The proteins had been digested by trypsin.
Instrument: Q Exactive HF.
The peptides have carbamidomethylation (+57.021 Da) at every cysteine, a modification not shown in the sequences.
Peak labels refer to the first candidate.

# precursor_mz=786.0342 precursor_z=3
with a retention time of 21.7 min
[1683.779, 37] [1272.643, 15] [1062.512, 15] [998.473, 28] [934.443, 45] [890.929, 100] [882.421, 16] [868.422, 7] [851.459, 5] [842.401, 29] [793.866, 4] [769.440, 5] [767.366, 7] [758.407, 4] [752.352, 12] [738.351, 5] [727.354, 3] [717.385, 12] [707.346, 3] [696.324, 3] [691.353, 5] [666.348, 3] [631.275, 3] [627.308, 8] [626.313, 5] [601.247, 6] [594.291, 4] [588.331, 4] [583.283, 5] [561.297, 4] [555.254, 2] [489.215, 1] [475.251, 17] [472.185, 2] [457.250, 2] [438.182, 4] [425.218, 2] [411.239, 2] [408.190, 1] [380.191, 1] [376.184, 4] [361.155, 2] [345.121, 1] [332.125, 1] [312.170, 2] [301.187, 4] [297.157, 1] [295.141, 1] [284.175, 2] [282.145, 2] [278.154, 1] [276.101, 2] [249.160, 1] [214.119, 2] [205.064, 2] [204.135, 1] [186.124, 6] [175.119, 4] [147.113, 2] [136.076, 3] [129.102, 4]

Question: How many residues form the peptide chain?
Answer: Peptide length = 20 residues.

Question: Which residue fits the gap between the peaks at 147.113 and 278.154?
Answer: The match is methionine (M): gap 131.041, residue mass 131.040.

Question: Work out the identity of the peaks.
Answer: 129.10 y1-H2O | 136.08 immonium Y | 147.11 y1 | 186.12 a2 | 205.06 int. M[+15.9949]G | 214.12 b2 | 276.10 int. M[+15.9949]GA | 278.15 y2 | 282.15 int. SPP | 297.16 b3-CH4SO | 361.16 b3 | 438.18 y3 | 472.19 b5-NH3 | 489.22 b5 | 601.25 y4 | 666.35 b13-H2O++ | 842.40 y13++ | 882.42 y14-NH3++ | 890.93 y14++ | 934.44 y15++ | 998.47 y17++ | 1683.78 y13

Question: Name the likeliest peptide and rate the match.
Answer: NVM[+15.9949]GASPPLVNRPDYQYCMK (confidence 0.99)

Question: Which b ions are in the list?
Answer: b2, b3 and b5.

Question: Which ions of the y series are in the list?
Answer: y1, y2, y3, y4, y13, y14, y15 and y17.

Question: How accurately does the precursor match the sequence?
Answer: Calc. m/z 786.0343, error -0.1 ppm.